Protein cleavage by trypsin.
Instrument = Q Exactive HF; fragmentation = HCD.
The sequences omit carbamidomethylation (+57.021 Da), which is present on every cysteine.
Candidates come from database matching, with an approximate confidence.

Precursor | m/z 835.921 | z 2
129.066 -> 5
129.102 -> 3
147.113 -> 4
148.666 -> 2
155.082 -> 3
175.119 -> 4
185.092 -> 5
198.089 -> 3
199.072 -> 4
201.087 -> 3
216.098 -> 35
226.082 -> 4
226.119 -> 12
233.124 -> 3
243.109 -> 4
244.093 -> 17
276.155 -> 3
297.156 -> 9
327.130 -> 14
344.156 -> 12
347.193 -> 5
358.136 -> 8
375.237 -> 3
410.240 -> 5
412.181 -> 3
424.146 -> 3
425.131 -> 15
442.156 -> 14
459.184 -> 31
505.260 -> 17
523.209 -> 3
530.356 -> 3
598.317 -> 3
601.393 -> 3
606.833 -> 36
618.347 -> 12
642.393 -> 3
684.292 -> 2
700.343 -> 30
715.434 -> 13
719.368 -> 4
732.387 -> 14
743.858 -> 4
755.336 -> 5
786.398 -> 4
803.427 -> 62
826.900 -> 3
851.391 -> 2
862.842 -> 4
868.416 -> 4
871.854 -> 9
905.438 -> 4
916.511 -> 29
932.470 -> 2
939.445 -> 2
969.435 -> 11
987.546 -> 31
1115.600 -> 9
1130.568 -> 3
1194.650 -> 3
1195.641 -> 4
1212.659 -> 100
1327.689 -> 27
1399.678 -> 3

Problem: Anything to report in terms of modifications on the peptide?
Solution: Nope.

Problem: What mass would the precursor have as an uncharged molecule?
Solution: That works out to 1669.827 Da: (m/z − 1.00728) × 2.

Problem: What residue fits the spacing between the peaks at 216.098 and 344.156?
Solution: Measured gap 128.058 versus residue mass 128.059: a match to glutamine (Q).

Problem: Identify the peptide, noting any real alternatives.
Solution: TNQDPQAIANLGTAEK 99%

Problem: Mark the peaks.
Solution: 1212.659 y12; 803.427 y8; 606.833 y12++; 216.098 b2; 987.546 y10; 459.184 b4; 916.511 y9; 1327.689 y13; 505.260 y5; 244.093 internal QD; 732.387 y7; 442.156 b4-NH3; 327.130 b3-NH3; 226.119 internal PQ; 618.347 y6; 344.156 b3; 1115.600 y11; 297.156 internal PQA; 358.136 internal NQD; 410.240 internal PQAI; 755.336 b7; 347.193 y3; 147.113 y1; 243.109 internal NQ; 868.416 b8; 1195.641 y12-NH3; 199.072 b2-NH3; 719.368 y14-H2O++; 786.398 y8-NH3; 412.181 internal DPQA; 201.087 internal AE; 1194.650 y12-H2O; 276.155 y2; 129.102 y1-H2O; 198.089 b2-H2O; 598.317 y12-NH3++; 684.292 b6; 939.445 b9; 851.391 b8-NH3

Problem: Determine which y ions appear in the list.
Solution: y1, y2, y3, y5, y6, y7, y8, y9, y10, y11, y12 and y13.